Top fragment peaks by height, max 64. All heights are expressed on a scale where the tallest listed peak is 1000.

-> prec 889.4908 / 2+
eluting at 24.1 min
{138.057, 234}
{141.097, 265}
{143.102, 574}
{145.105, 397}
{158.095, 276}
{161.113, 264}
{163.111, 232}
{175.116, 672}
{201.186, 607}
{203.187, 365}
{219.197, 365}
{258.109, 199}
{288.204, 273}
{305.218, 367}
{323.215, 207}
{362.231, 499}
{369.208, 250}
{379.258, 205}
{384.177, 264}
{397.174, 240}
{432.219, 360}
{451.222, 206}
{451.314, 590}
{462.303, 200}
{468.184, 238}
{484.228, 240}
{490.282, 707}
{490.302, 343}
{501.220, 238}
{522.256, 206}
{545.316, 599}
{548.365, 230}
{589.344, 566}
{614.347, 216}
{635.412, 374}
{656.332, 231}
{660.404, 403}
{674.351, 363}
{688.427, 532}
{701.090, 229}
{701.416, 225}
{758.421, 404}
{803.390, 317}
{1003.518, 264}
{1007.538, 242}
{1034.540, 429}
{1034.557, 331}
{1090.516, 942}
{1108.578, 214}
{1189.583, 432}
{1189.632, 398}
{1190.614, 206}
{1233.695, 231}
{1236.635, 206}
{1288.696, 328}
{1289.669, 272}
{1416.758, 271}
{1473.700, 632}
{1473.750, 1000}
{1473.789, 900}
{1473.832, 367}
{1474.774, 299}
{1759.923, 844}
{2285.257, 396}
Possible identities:
1) (+304.21)-GQVVSTVEEIQER 0.99
Bonds covered: 9 of 12
Annotated peaks:
158.10 → y_1-NH3
175.12 → y_1
362.23 → b_1
432.22 → y_3
462.30 → a_2
490.30 → b_2
656.33 → y_5-H2O
674.35 → y_5
688.43 → b_4
758.42 → b_5-NH3
803.39 → y_6
1003.52 → y_8
1090.52 → y_9
1189.58 → y_10
1288.70 → y_11
1416.76 → y_12

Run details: The biological material was derived from Arachis hypogaea. Conditions of this sample: run type: fraction series; material: shell; extract: high-pH reversed-phase peptide fraction; itraq channels: mixed treatment conditions. Proteins were digested with trypsin. Analysis was carried out on TripleTOF 5600.